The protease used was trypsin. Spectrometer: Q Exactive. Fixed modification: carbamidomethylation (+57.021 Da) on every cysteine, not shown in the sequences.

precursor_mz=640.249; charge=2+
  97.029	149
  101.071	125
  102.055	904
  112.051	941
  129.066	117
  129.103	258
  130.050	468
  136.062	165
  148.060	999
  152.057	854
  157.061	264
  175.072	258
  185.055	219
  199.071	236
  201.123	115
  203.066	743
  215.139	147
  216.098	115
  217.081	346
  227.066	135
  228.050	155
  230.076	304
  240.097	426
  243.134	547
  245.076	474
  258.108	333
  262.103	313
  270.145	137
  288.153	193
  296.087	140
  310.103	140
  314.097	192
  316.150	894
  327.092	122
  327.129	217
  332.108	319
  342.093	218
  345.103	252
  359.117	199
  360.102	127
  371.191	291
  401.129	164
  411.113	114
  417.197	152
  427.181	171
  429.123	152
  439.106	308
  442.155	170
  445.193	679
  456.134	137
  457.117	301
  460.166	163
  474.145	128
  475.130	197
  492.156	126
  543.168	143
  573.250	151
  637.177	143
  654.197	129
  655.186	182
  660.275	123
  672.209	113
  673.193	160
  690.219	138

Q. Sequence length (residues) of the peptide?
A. The peptide is 11 residues long.

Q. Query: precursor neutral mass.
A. The calculation (m/z − 1.00728) × 2 returns 1278.483 Da.

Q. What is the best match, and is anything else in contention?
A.
* SDIEQSEDNNE [0.99]

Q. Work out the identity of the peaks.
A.
101.071	immonium Q
102.055	immonium E
130.050	y_1-H2O
148.060	y_1
175.072	a_2
185.055	b_2-H2O
203.066	b_2
245.076	y_2-NH3
262.103	y_2
288.153	a_3
314.097	int(SED-H2O)
316.150	b_3
332.108	int(SED)
359.117	y_3-NH3
371.191	int(IEQ)
417.197	a_4
427.181	b_4-H2O
445.193	b_4
460.166	int(QSED)
474.145	y_4-NH3
573.250	b_5
690.219	y_6-NH3

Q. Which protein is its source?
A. Ankyrin-2 isoform 2 (ANK2, H9FTB9, Macaca mulatta), residues 1874 to 1884.